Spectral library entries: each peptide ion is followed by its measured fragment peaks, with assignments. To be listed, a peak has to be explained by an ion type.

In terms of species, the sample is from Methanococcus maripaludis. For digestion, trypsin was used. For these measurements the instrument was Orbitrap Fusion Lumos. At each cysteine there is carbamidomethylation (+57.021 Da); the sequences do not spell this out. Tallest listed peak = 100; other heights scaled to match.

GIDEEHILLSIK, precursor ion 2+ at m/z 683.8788
```
(129.101,59%) [y1-18]
(130.085,57%) [y1-17]
(143.117,100%) [a2]
(147.112,99%) [y1]
(171.112,44%) [b2]
(260.196,72%) [y2]
(347.228,40%) [y3]
(573.396,41%) [y5]
(598.828,33%) [y10^2+]
(599.331,37%) [y10^2+ 13C]
(681.282,40%) [b6]
(794.363,61%) [b7]
(823.538,43%) [y7]
(907.454,63%) [b8]
(1196.646,36%) [y10]
```
Probability: 99%